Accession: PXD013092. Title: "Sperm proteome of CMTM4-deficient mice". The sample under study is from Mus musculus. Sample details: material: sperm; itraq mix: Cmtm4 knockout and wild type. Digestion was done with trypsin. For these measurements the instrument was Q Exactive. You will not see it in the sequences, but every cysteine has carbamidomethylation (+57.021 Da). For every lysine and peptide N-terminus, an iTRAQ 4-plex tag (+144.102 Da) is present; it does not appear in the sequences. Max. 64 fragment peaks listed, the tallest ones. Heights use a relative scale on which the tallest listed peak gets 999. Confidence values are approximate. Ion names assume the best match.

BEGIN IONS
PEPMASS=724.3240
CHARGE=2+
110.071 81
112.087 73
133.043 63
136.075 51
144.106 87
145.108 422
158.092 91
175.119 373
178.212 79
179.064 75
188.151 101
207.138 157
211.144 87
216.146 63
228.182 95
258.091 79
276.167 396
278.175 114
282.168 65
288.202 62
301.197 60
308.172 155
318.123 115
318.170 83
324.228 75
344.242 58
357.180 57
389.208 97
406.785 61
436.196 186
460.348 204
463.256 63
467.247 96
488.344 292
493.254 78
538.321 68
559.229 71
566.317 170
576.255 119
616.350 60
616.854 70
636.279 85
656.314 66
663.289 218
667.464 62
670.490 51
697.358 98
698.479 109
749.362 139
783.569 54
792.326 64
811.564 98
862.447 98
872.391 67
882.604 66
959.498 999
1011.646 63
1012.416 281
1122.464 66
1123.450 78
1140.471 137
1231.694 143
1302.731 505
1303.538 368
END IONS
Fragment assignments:
175.12 y(1)
576.26 y(5)
663.29 y(6)
792.33 y(7)
1012.42 y(9)
1140.47 y(10)
308.17 b(1)
493.25 b(3)
656.31 b(4)
872.39 b(6)
158.09 y(1)-NH3
559.23 y(5)-NH3
1122.46 y(10)-H2O
1123.45 y(10)-NH3
112.09 imm R-NH3
133.04 imm C(cam)
136.08 imm Y
145.11 intact tag
Match: YQGYESPCSGR
ID confidence: almost certain
Mods: only the fixed ones
Matched intensity: 28%
Backbone bonds with an ion: 7 of 10
Protein: Sperm microtubule inner protein 6 (SPMIP6, Q2MH31)
Location: 192-202
Taxon: Mus musculus
Termini: one end was not made by the enzyme